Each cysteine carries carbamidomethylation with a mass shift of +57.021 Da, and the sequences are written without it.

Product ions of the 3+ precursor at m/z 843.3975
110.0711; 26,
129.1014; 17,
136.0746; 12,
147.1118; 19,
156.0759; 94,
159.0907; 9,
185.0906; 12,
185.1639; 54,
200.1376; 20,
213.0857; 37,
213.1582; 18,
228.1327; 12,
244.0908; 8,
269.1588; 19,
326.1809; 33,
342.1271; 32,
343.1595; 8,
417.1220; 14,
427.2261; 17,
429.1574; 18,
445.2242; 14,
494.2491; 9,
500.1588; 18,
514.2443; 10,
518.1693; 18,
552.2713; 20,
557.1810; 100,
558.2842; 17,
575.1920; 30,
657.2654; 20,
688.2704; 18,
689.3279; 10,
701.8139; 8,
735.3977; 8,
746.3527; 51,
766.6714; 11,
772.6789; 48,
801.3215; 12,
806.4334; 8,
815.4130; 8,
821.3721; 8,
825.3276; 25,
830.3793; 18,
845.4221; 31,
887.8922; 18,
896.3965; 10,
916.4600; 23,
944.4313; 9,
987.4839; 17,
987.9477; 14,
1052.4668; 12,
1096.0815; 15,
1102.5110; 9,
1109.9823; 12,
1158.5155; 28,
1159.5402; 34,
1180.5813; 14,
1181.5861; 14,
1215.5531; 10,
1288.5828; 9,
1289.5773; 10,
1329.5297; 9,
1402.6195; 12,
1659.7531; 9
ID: VIPDESLDGSLNEGDAAVGHSGFNK 0.99
PTMs: none; Matched intensity: 50%; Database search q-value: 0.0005; Measured neutral mass: 2527.171 Da; Order not shown by the fragments: V1-I2, G9-L11, S21-N24
Assigned peaks: a2 = 185.1639; y7 = 746.3527; y23 3+ = 772.6789; y12 = 1159.5402; int(PDE) = 342.1271; y8 = 845.4221; y23 2+ = 1158.5155; immonium H = 110.0711; y9 = 916.4600; int(PDESLD) = 657.2654; y5 = 552.2713; y1 = 147.1118; b2 = 213.1582; y17 2+ = 830.3793; int(PDES) = 429.1574; y18 2+ = 887.8922; y1-H2O = 129.1014; y10 = 987.4839; y20 2+ = 987.9477; y21 2+ = 1052.4668; y22 2+ = 1109.9823; y14 = 1402.6195; int(AVG) = 228.1327; y13 iso1 = 1289.5773; y6 = 689.3279; y17 = 1659.7531; y10 2+ = 494.2491; y13 = 1288.5828; y19 2+ = 944.4313; y11 = 1102.5110; y14 2+ = 701.8139; int(GDA) = 244.0908; y17-H2O 2+ = 821.3721

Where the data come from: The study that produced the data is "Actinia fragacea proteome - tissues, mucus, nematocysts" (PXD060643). The specimen is from Actinia fragacea. Recorded for this sample: extract: SDT buffer protein extract, trypsin digest. The protease here was trypsin. The instrument in this experiment was Q Exactive HF; ions were fragmented by HCD.